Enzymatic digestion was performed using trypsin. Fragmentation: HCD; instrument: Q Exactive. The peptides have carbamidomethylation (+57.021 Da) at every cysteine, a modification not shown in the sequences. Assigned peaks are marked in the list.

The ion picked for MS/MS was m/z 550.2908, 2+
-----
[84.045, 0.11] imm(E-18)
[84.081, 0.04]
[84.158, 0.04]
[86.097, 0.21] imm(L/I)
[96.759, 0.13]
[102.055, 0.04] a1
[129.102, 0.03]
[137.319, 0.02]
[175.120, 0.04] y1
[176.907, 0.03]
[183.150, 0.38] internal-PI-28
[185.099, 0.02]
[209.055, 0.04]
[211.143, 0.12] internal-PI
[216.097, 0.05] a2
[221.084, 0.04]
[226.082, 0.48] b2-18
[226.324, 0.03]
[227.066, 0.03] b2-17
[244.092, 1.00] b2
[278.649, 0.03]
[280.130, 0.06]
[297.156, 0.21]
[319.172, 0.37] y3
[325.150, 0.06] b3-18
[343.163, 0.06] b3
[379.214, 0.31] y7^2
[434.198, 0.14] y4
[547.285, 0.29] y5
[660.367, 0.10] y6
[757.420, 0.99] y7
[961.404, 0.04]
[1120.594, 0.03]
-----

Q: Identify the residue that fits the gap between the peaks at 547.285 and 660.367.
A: Observed difference: 113.082. Matching residue: leucine or isoleucine (L/I). Residue mass: 113.084.

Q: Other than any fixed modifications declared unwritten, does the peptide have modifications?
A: Modifications to report: none.

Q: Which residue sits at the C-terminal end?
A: R (arginine).

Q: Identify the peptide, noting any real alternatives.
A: ENVPIIDGSR
Reliability: very strong, 99%

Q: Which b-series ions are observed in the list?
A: b2 and b3.

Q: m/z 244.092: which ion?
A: m/z 244.092 = b2; the first 2 residues (EN), charge 1+.

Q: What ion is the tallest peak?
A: The peak at m/z 244.092 is the ion b2, which here means the first 2 residues (EN), charge 1+.